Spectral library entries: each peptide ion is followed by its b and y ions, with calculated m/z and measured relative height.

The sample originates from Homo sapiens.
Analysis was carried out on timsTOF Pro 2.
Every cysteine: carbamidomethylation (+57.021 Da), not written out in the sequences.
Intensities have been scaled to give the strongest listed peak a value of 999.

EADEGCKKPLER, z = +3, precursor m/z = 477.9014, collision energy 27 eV
	417.246, 468 = y(3)
	514.298, 999 = y(4)
	558.795, 687 = y(9) 2+
	616.309, 749 = y(10) 2+
	642.393, 843 = y(5)
	651.827, 718 = y(11) 2+
	770.488, 328 = y(6)

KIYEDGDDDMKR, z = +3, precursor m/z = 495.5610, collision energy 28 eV
	418.682, 553 = y(7) 2+
	434.254, 999 = y(3)
	476.195, 154 = y(8) 2+
	549.281, 784 = y(4)
	951.384, 154 = y(8)

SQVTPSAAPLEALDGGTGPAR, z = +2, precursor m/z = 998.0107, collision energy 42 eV
	315.166, 616 = b(3)
	416.214, 999 = b(4)
	501.278, 604 = y(5)
	558.299, 232 = y(6)
	600.299, 163 = b(6)
	615.321, 267 = y(7)
	671.336, 465 = b(7)
	730.348, 267 = y(8)
	742.373, 290 = b(8)
	843.432, 604 = y(9)
	914.469, 128 = y(10)
	1043.512, 523 = y(11)
	1152.589, 360 = b(12)
	1253.648, 674 = y(13)
	1324.686, 302 = y(14)
	1579.807, 697 = y(17)
	1680.855, 116 = y(18)

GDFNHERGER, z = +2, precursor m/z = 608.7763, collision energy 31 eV
	361.183, 283 = y(3)
	517.284, 471 = y(4)
	571.226, 999 = b(5)
	700.269, 189 = b(6)
	856.370, 415 = b(7)

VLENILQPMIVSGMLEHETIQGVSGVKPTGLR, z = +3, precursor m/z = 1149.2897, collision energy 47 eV
	456.245, 999 = b(4)
	569.329, 541 = b(5)
	671.420, 614 = y(6)
	810.472, 219 = b(7)
	827.510, 333 = y(8)
	914.542, 104 = y(9)
	1038.565, 104 = b(9)
	1055.060, 427 = y(20) 2+
	1098.576, 354 = y(21) 2+
	1148.110, 229 = y(22) 2+
	1204.652, 104 = y(23) 2+
	1250.718, 416 = b(11)
	1318.699, 749 = y(25) 2+
	1382.728, 718 = y(26) 2+
	1388.225, 114 = b(26) 2+
	1439.270, 562 = y(27) 2+

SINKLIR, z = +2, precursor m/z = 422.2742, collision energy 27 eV
	288.203, 286 = y(2)
	401.287, 713 = y(3)
	529.382, 573 = y(4)
	556.345, 415 = b(5)
	643.425, 999 = y(5)